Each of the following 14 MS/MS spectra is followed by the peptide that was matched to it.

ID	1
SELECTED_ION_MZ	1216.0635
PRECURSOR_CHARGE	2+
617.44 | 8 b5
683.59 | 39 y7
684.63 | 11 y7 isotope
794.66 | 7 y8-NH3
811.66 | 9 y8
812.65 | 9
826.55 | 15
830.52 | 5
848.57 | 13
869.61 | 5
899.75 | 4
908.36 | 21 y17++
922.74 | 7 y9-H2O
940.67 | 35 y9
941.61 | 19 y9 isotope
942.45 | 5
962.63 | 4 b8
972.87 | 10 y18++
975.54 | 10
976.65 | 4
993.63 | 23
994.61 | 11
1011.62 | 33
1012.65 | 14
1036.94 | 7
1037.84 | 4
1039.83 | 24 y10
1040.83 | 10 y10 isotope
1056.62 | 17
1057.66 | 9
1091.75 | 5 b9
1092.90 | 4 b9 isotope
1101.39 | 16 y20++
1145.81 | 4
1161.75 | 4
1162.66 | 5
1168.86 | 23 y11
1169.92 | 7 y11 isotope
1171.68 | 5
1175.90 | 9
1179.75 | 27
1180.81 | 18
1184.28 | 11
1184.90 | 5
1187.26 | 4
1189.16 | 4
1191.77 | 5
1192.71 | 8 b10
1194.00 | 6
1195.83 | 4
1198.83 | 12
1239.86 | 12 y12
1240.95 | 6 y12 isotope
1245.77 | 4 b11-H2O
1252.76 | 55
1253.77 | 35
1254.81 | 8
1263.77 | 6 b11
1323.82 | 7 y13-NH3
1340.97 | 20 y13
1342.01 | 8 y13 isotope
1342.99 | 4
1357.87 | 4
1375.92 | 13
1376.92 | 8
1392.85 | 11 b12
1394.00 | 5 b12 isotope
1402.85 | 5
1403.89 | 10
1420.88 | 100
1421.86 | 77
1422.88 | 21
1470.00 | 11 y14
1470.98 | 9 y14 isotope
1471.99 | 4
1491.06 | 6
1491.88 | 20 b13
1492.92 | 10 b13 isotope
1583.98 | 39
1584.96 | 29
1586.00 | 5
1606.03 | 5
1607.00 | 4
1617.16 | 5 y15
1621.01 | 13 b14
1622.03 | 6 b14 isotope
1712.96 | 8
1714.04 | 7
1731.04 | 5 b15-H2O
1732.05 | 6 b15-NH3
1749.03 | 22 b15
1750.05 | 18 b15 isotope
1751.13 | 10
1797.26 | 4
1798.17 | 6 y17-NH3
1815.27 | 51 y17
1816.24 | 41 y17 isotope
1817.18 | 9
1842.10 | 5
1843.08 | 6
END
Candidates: {"TEEQEPTM(+15.99)ETAEVEQPALGTPK": 0.99}
Chemical formula: C101H163N25O42S
Bonds covered: 12 of 21
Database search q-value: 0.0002
Source protein: Uncharacterized protein (SELMODRAFT_443333, D8S0I6)
Protein positions: 976-997

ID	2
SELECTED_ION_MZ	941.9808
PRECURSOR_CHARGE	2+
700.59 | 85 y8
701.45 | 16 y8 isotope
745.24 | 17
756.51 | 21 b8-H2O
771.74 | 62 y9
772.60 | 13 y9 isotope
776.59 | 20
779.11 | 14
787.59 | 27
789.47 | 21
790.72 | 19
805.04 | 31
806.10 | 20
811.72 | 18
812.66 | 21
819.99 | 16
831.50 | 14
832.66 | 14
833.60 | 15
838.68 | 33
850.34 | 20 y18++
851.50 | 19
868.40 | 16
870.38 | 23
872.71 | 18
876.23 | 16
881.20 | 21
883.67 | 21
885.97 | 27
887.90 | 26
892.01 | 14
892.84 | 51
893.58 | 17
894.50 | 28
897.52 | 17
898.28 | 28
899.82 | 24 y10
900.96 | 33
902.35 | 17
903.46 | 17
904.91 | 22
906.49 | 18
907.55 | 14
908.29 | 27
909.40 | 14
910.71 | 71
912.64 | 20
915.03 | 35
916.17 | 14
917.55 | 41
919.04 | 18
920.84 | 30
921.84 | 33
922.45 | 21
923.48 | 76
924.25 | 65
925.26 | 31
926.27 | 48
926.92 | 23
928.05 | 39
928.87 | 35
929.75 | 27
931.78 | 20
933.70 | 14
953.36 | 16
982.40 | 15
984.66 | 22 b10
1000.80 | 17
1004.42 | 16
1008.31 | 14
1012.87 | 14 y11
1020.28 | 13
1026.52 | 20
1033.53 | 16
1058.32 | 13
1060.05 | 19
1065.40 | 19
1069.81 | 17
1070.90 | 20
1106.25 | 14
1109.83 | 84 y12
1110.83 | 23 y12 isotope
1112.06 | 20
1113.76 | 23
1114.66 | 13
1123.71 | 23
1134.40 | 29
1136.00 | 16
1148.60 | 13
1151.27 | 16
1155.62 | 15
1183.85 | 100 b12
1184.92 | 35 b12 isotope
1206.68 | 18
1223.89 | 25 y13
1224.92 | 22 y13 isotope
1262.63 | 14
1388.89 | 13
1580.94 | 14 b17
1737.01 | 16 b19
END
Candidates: {"(+42.01)-AAVDSSSNPIQAPSAAAGVK": 0.90}
Chemical formula: C79H131N23O30
Bonds covered: 9 of 19
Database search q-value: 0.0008
Source protein: Ubiquitin-fold modifier 1 (SELMODRAFT_163038, D8RP47)
Protein positions: 2-21

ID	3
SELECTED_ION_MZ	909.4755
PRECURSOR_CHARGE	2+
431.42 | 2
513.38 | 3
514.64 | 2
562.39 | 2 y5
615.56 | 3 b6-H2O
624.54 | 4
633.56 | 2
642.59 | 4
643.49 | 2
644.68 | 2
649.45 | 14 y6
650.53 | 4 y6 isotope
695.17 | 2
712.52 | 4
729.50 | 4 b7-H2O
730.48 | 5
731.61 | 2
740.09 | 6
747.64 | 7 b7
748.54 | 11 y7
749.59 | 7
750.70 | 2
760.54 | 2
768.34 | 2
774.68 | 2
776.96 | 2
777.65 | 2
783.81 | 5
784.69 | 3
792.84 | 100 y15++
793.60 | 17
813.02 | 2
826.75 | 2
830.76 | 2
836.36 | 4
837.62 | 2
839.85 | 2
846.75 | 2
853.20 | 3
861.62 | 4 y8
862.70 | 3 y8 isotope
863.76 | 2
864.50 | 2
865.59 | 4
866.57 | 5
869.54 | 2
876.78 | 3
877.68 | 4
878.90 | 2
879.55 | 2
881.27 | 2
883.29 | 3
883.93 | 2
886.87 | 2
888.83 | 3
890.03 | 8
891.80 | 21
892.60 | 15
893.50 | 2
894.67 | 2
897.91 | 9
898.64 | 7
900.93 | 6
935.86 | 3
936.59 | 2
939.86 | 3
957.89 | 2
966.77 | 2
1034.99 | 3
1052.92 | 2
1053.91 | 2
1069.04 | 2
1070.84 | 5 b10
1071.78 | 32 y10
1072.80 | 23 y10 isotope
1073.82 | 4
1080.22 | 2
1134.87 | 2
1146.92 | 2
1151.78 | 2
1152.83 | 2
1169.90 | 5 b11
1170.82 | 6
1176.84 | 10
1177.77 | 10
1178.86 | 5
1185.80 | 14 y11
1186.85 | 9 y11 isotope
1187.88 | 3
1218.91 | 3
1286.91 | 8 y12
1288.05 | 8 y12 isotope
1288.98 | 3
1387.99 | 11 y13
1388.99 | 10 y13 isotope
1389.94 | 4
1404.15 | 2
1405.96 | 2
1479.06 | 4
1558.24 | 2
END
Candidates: {"FSPVTTNPIIVSGGWDK": 0.99}
Chemical formula: C84H128N20O25
Bonds covered: 9 of 16
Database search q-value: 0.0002

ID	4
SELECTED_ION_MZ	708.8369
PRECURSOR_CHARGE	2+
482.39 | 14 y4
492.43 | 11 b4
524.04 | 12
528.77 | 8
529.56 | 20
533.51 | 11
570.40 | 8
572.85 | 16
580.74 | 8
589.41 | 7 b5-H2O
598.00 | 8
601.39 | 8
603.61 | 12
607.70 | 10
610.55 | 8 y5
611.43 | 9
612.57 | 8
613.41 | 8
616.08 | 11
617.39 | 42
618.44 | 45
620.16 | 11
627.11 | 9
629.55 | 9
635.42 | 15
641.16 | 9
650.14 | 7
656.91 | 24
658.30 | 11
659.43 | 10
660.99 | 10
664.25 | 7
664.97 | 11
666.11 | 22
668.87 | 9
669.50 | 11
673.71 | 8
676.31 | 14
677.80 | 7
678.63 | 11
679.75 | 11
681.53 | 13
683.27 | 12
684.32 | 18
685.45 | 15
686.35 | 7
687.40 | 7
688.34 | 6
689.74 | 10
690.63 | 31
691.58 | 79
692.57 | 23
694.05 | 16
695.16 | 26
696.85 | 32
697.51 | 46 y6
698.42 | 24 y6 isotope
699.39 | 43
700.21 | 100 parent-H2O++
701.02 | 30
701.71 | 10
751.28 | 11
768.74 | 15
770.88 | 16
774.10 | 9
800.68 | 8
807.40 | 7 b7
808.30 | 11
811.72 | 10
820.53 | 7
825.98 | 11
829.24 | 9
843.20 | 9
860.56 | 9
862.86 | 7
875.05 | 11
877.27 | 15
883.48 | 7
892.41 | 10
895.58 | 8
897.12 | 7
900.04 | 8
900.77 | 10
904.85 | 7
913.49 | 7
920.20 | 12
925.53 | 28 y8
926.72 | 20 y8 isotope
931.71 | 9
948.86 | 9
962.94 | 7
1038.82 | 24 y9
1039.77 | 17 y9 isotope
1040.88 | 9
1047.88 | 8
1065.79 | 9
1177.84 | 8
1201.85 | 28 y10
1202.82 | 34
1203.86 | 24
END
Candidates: {"SQYIDISQGYDK": 0.95}
Chemical formula: C62H93N15O23
Bonds covered: 6 of 11
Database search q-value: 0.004
Source protein: Cyanobacterial aminoacyl-tRNA synthetase CAAD domain-containing protein (SELMODRAFT_423707, D8SMM1)
Protein positions: 380-391

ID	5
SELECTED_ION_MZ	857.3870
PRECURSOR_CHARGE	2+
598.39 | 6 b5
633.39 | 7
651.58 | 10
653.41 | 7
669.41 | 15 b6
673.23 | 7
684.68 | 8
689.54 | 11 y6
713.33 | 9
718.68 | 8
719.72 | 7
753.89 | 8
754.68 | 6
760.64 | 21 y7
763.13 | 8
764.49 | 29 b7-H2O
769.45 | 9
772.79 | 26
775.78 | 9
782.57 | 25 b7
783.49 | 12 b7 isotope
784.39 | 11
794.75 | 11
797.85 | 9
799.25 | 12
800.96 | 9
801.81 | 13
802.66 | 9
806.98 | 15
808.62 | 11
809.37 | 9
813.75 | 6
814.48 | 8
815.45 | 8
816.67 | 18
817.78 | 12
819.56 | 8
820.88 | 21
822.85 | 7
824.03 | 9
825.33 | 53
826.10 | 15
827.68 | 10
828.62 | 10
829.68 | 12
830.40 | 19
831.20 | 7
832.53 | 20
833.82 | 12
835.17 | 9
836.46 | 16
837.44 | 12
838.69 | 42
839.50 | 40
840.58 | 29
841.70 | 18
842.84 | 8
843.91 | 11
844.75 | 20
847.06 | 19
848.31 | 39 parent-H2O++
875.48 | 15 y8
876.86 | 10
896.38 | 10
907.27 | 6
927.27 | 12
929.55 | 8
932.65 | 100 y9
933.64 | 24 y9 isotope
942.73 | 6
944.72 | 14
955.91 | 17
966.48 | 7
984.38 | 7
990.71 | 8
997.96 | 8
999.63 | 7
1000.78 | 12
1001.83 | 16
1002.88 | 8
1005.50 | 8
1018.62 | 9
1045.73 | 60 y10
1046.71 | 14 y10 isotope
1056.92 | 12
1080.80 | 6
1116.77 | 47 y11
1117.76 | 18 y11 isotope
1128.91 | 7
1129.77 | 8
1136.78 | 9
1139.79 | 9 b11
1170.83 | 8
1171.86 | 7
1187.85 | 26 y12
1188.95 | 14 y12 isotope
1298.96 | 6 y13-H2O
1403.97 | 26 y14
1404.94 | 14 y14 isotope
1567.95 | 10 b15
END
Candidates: {"YM(+15.99)SEAALGDANEDAIK": 0.99}
Chemical formula: C71H112N18O29S
Bonds covered: 10 of 15
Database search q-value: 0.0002

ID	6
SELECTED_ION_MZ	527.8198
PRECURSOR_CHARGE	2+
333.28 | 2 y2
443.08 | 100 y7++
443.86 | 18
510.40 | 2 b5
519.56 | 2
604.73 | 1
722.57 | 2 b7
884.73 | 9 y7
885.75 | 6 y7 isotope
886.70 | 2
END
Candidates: {"GIPIEVLWK": 0.90}
Chemical formula: C52H83N11O12
Bonds covered: 3 of 8
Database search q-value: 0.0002
Source protein: Small ribosomal subunit protein uS5 C-terminal domain-containing protein (SELMODRAFT_107958, D8R6P0)
Protein positions: 42-50

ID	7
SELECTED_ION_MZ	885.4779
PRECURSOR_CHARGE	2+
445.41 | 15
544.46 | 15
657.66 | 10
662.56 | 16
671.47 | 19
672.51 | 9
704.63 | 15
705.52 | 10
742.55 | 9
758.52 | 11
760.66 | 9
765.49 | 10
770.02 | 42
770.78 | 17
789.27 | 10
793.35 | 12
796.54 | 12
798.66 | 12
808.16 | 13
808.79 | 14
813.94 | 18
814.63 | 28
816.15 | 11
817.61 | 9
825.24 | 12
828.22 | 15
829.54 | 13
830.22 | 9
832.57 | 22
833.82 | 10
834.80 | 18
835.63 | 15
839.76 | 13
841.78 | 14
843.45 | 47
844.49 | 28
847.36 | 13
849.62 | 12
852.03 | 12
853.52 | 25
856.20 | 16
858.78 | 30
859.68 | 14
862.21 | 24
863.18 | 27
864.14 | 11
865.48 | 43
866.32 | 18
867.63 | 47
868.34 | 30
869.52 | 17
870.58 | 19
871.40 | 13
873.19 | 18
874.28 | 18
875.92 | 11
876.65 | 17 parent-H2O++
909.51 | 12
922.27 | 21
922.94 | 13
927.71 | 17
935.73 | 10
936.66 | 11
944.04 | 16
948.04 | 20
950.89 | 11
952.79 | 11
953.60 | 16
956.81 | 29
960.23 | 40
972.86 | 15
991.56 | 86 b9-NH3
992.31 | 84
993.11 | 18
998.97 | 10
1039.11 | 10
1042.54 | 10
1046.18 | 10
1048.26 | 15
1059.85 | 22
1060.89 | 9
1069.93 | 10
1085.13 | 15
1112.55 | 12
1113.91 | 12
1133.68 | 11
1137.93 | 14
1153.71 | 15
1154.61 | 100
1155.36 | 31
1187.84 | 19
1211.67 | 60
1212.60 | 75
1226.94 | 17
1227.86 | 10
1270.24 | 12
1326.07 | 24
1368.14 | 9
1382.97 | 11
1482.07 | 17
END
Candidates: {"DLQLIQSPLMDVEIR": 0.90}
Chemical formula: C77H132N20O25S
Bonds covered: 0 of 14
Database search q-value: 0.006

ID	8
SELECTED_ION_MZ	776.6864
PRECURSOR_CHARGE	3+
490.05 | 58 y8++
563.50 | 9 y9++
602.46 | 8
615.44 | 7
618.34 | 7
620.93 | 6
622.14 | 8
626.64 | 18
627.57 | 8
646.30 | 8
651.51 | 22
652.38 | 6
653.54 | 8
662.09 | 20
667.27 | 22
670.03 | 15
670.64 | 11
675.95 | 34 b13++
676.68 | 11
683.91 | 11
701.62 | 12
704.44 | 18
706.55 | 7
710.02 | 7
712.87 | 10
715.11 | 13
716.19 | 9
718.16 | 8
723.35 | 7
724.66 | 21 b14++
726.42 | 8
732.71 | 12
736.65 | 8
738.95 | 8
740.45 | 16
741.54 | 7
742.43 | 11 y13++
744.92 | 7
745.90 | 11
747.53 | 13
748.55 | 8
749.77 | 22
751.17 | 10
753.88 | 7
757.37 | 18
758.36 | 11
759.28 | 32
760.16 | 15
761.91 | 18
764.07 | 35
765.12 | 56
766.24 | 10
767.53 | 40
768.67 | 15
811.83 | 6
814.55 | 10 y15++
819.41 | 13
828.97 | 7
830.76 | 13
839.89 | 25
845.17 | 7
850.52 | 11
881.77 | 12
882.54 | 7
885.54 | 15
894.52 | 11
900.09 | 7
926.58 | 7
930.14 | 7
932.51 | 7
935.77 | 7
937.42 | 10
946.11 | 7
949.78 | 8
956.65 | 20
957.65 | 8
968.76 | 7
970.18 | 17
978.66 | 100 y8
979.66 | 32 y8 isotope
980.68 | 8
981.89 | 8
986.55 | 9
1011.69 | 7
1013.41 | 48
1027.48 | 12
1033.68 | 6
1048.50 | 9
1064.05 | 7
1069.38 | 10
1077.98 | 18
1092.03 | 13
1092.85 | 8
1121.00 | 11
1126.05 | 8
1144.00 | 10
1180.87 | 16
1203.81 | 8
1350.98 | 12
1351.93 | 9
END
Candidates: {"EHTYAVSGPFGGFPTEPDYEK": 0.90}
Chemical formula: C107H146N24O35
Bonds covered: 5 of 20
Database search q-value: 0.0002

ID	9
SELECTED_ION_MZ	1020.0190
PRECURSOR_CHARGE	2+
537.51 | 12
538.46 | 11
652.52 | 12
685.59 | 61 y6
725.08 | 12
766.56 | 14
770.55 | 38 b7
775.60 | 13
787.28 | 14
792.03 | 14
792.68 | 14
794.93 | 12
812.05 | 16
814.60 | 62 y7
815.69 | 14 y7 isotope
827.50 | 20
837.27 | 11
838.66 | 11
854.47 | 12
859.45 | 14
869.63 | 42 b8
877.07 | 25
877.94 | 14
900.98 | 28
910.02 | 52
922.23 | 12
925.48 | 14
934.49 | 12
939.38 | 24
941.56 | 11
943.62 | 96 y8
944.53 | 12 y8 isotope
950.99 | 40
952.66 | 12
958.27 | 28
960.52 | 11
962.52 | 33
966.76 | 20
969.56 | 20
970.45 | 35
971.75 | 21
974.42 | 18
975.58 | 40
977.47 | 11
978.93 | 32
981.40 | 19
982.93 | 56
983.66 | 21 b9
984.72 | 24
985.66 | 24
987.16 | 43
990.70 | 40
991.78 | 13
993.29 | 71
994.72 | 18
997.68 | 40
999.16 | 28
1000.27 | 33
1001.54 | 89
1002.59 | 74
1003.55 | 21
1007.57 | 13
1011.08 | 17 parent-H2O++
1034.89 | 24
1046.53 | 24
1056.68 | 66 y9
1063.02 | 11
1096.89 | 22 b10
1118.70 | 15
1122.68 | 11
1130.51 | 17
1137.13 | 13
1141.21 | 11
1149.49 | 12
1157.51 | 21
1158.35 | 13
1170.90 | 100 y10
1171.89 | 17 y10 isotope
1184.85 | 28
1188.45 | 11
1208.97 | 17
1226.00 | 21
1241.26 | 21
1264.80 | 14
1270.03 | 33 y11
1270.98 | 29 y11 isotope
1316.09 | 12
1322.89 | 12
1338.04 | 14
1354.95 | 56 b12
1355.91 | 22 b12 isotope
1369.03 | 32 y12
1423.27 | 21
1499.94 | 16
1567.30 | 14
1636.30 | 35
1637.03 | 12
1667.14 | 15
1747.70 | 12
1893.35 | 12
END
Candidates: {"GVQEEQVVNLEEPAIQEK": 0.99}
Chemical formula: C87H143N23O33
Bonds covered: 7 of 17
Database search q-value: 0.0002
Source protein: Uncharacterized protein (SELMODRAFT_5945, D8T848)
Protein positions: 17-34

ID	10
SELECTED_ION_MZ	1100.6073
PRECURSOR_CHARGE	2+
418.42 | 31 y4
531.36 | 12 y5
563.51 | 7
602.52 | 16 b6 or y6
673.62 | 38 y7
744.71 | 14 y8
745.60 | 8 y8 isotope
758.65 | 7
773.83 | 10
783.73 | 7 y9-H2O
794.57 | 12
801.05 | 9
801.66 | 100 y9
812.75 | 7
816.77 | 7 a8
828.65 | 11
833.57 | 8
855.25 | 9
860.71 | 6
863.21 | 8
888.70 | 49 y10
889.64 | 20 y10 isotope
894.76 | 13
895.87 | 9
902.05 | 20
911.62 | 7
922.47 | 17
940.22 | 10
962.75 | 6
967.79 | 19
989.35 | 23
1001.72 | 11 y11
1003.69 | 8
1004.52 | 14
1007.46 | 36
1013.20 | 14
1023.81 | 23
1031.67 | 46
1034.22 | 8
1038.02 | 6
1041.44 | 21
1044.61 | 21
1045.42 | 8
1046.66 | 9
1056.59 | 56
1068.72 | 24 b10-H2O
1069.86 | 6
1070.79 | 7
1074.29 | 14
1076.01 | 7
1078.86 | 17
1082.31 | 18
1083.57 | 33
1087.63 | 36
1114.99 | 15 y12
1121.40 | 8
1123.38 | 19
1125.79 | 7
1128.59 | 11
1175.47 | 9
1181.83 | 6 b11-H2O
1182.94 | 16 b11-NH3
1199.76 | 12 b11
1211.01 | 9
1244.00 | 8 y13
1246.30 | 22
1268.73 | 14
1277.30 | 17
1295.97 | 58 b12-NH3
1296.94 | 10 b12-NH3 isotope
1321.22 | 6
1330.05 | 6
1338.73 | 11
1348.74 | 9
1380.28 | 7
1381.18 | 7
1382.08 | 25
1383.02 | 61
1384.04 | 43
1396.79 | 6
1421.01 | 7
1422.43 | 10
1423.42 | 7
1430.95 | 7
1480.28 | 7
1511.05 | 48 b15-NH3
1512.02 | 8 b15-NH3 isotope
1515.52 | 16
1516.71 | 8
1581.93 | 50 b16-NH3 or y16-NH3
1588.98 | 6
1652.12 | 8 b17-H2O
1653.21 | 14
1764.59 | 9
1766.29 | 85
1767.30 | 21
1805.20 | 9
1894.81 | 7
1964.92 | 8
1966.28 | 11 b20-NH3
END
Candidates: {"QASITTELIEIISGAAALEAAK": 0.90}
Chemical formula: C96H166N24O34
Bonds covered: 9 of 21
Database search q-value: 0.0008

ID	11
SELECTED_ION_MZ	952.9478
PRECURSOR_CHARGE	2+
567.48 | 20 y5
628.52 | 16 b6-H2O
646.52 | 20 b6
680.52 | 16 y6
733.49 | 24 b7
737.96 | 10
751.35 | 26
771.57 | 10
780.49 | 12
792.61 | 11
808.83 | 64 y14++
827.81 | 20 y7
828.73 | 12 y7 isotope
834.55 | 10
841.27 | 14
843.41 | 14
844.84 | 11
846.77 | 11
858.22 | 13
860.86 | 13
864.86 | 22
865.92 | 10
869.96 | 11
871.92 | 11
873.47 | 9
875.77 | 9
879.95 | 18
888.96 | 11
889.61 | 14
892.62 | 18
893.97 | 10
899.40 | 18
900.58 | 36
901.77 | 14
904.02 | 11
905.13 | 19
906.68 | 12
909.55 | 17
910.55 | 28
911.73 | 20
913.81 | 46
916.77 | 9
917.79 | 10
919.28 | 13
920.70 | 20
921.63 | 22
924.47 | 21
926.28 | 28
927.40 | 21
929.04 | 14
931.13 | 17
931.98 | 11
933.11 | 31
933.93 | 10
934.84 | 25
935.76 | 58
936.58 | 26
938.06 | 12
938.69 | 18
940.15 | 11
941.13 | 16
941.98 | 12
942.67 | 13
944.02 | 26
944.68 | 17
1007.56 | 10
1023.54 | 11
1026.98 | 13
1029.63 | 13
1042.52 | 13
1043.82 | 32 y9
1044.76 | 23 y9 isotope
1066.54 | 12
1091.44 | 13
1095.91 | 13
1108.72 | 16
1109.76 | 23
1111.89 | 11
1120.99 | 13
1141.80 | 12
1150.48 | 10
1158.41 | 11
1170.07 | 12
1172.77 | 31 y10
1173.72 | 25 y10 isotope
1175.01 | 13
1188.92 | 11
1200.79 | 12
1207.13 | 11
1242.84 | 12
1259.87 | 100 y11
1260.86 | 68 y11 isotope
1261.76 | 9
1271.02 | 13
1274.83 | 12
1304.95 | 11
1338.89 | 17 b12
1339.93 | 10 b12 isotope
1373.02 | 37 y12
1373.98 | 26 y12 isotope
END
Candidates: {"SSDDKISESEFISGFTR": 0.99}
Chemical formula: C81H125N21O32
Bonds covered: 8 of 16
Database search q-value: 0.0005

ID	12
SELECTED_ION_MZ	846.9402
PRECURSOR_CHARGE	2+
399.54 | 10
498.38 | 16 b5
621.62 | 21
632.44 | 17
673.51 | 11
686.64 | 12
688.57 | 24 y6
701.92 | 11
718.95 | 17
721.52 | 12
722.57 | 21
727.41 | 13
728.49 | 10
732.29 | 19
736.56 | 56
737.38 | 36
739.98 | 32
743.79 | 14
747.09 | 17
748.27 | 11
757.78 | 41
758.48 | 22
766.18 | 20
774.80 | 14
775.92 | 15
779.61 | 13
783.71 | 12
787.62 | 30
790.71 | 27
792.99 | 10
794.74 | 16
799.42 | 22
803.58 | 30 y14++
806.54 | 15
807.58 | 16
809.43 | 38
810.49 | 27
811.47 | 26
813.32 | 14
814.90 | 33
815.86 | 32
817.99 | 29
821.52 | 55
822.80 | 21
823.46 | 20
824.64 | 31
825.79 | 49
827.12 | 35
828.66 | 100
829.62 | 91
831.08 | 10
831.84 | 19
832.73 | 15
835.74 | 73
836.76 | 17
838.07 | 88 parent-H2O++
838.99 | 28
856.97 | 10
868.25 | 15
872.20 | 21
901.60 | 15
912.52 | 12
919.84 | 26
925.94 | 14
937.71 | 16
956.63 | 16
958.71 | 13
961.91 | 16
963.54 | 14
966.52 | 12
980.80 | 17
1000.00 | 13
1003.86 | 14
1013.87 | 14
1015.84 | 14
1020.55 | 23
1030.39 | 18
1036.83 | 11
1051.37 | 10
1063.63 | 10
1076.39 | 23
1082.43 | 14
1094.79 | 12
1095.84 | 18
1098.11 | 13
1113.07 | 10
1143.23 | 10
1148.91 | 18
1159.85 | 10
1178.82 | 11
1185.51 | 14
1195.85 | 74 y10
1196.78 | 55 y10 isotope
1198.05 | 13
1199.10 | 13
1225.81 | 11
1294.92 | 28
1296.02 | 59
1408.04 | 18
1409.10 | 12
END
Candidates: {"SPTIVTNEYAEVELK": 0.90}
Chemical formula: C75H121N17O27
Bonds covered: 3 of 14
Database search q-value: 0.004

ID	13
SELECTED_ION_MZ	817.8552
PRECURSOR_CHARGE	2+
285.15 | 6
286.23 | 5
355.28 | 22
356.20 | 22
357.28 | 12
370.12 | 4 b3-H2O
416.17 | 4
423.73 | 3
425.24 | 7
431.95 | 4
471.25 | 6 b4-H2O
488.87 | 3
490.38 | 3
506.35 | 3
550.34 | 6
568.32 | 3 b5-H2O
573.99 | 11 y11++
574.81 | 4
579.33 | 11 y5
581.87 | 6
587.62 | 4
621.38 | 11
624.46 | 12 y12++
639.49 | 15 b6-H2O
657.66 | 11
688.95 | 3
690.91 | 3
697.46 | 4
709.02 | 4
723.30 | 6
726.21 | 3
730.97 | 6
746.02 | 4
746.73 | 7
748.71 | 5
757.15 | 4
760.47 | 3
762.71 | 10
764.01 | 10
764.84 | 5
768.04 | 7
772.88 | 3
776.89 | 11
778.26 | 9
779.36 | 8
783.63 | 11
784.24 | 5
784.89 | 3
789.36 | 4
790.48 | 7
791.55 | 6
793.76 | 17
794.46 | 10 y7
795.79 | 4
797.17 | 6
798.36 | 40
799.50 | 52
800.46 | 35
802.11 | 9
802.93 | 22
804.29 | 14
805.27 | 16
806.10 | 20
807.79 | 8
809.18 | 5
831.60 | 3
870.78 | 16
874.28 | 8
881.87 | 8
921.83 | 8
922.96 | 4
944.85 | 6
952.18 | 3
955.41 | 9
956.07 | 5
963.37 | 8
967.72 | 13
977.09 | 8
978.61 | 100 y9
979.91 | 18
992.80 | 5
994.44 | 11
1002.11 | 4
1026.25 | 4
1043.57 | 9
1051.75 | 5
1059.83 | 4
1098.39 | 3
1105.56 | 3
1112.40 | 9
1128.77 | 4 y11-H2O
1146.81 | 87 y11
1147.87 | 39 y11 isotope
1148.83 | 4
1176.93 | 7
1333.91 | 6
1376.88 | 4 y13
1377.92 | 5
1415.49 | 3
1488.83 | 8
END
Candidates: {"EEETPAPSSQSSEEK": 0.99}
Chemical formula: C65H103N17O32
Bonds covered: 6 of 14
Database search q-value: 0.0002

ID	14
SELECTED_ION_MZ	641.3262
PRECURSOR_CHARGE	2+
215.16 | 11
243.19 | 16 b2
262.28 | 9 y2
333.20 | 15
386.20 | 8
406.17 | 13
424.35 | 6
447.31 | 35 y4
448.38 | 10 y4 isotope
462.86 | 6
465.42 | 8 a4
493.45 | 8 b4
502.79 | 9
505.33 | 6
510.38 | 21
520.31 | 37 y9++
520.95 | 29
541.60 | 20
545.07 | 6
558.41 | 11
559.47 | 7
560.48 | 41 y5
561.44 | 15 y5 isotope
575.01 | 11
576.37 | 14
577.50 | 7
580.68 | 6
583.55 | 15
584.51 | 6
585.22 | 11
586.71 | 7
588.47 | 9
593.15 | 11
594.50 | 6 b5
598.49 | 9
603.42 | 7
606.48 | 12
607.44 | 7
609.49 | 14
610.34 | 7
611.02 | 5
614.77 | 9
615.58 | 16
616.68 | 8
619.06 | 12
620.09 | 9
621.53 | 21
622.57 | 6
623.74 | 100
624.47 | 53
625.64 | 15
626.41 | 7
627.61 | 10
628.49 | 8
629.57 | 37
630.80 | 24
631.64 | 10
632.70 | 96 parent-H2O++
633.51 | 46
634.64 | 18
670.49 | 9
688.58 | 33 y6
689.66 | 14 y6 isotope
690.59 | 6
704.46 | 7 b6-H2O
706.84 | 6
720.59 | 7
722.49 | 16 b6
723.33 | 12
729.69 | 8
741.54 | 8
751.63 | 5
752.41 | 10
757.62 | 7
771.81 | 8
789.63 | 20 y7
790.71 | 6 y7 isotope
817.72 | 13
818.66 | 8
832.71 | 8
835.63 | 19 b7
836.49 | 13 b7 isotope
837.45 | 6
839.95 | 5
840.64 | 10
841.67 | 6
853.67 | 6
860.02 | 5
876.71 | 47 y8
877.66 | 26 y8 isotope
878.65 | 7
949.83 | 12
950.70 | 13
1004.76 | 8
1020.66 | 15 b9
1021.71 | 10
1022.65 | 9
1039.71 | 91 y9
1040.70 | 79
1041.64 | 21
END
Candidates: {"IEYSTQLNASR": 0.99}
Chemical formula: C54H88N16O20
Bonds covered: 7 of 10
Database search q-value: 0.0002

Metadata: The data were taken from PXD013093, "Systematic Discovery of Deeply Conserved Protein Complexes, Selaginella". The sample material stems from Selaginella moellendorffii. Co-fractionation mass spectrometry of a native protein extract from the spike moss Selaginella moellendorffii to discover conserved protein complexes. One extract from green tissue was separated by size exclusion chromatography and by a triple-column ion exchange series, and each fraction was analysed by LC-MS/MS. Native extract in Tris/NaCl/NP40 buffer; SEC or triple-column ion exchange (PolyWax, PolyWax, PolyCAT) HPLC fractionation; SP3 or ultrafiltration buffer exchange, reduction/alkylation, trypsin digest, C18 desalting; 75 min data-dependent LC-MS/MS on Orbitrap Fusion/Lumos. Protease for the digest: trypsin. Measured on Orbitrap Fusion Lumos. Fragment masses are of low resolution, good to about 0.5 m/z.